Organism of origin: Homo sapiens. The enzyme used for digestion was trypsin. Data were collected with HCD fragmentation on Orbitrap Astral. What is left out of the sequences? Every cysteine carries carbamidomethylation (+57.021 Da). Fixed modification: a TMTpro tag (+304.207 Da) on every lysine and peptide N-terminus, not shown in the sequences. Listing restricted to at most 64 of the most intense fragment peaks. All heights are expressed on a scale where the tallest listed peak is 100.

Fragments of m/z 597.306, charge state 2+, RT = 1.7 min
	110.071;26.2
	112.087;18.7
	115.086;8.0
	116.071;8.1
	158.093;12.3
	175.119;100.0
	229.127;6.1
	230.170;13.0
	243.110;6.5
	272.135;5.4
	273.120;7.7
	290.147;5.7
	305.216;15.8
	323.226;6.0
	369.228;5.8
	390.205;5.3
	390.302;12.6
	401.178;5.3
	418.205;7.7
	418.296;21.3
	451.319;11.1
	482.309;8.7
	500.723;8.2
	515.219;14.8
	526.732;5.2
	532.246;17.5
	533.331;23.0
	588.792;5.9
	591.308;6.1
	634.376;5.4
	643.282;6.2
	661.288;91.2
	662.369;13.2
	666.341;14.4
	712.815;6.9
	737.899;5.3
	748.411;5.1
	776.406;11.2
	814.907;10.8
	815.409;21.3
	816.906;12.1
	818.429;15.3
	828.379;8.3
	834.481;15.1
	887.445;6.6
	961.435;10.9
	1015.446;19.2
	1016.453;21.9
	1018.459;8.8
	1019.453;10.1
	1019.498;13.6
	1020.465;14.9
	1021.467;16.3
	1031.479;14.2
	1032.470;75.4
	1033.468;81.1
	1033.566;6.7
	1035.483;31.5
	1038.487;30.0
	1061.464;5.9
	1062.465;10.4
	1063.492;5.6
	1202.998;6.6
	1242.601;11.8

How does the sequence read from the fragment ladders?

The 2+ precursor ion, m/z 597.306, has neutral mass 1192.597 Da.

The y ions, taken from the C-terminus, build up from water plus a proton (19.018):
y1 175.119: +156.101 = R
y2 290.147: +115.028 = D
y3 418.205: +128.058 = Q
y4 532.246: +114.041 = N
y5 661.288: +129.042 = E
Last y ion to whole peptide (MH+): 532.32 = a gap (could be D + L/I, or E + V, or M + P, after taking off the terminal +304.21, in either order)

b ladder, starting at 1.007 for a proton, read from the N-terminus:
b1 418.296: +417.289 = L/I with the terminal +304.21
b2 533.331: +115.035 = D
b3 662.369: +129.038 = E
b4 776.406: +114.037 = N
b6 1019.498: +243.092 = a gap (could be D + Q, or E + N, or G + W, in either order)
Taking water and the last b ion from MH+ leaves 156.10 = R

The match is the peptide IDENQDR. Its calculated mass is 1192.601 Da. Caveat: nothing in these steps tells L from I.

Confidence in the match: 99%
Annotation: 175.119 [y1 +R] | 290.147 [y2 +D] | 418.205 [y3 +Q] | 532.246 [y4 +N] | 661.288 [y5 +E] | 418.296 [b1 +I] | 533.331 [b2 +D] | 662.369 [b3 +E] | 776.406 [b4 +N] | 1019.498 [b6 +QD] | 158.093 [y1-NH3] | 272.135 [y2-H2O] | 273.120 [y2-NH3] | 401.178 [y3-NH3] | 515.219 [y4-NH3] | 643.282 [y5-H2O] | 887.445 [b5-NH3] | 390.302 [a1] | 634.376 [a3] | 748.411 [a4] | 588.792 [p-NH3 2+] | 112.087 [Imm-R-NH3] | 305.216 [cleaved tag]